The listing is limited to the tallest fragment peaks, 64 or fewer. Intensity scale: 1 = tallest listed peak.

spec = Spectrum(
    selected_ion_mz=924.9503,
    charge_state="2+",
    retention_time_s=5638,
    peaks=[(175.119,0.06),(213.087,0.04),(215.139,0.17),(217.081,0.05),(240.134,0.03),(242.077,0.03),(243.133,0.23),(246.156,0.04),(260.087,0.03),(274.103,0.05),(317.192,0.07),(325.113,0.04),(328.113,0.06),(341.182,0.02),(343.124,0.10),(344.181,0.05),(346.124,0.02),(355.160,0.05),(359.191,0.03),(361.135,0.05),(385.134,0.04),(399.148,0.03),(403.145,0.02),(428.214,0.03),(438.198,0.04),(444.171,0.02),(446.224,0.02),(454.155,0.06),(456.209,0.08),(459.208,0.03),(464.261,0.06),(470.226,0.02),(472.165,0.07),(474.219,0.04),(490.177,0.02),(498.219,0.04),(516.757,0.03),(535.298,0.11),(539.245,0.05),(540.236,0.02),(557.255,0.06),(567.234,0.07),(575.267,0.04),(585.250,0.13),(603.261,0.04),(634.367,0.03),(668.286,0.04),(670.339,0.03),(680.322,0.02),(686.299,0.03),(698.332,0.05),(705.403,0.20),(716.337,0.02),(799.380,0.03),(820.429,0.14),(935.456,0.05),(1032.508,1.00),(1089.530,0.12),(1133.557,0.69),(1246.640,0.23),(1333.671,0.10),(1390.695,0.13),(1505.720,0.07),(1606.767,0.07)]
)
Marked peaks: [(175.119, "y1+"), (246.156, "y2+"), (317.192, "y3+"), (464.261, "y4+"), (535.298, "y5+"), (634.367, "y6+"), (705.403, "y7+"), (820.429, "y8+"), (935.456, "y9+"), (1032.508, "y10+"), (516.757, "y10++"), (1133.557, "y11+"), (1246.640, "y12+"), (1333.671, "y13+"), (1390.695, "y14+"), (1505.720, "y15+"), (1606.767, "y16+"), (243.133, "b2+"), (344.181, "b3+"), (459.208, "b4+"), (603.261, "b6+"), (498.219, "b5-H2O+"), (585.250, "b6-H2O+"), (698.332, "b7-H2O+"), (799.380, "b8-H2O+"), (215.139, "a2+"), (575.267, "a6+"), (213.087, "internal PD"), (217.081, "internal TD"), (242.077, "internal DGS-H2O"), (260.087, "internal DGS"), (274.103, "internal TDG"), (328.113, "internal PDD"), (346.124, "internal ETD"), (359.191, "internal GSIT"), (361.135, "internal TDGS"), (399.148, "internal PDDA"), (403.145, "internal ETDG")]
Peptide matches:
1) IETDGSITPDDAVAFAAR 99%
Chemical formula: C79H125N21O30
Monoisotopic mass: 1847.8901 Da
Precursor mass error: -2.2 ppm
Explained intensity: 79%
Backbone bonds with an ion: 16 of 17
Protein match: DNA-directed RNA polymerase subunit alpha (rpoA, Q5LW32)
Position in protein: 204-221
Residues the ladder does not order: I1-E2

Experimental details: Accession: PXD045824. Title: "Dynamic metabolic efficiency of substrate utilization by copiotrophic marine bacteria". The study covers Alteromonas macleodii and Ruegeria pomeroyi DSS-3. The sample: strain: DSS-3; material: cells; medium: acetate. The protease used was trypsin. Acquisition instrument: Orbitrap Fusion.